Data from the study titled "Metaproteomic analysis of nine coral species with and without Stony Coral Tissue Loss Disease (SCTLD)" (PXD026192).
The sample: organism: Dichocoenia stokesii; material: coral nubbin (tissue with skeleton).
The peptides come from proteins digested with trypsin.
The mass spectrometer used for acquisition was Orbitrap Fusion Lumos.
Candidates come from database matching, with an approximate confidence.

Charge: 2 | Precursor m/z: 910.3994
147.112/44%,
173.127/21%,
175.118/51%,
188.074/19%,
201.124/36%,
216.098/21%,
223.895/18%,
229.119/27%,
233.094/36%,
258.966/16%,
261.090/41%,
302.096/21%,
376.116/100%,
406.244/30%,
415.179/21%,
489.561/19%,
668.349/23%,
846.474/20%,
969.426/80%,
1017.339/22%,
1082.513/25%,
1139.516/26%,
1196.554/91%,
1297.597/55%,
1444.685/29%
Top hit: MEDFTGGLGEDFDMKK (almost certain)
Modifications: none
Theoretical neutral mass: 1818.7804 Da
Error: +2.1 ppm
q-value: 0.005
Observed mass: 1818.784 Da
Order not shown by the fragments: M1-E2, G9-D11, F12-D13, M14-K15
Peak annotations: {"376.116": "b3", "1196.554": "y11", "969.426": "y8", "1297.597": "y12", "147.112": "y1", "261.090": "b2", "233.094": "a2", "406.244": "y3", "1444.685": "y13", "1139.516": "y10", "1082.513": "y9", "668.349": "y5", "302.096": "int(GED)", "216.098": "int(TGG)", "415.179": "int(LGED)"}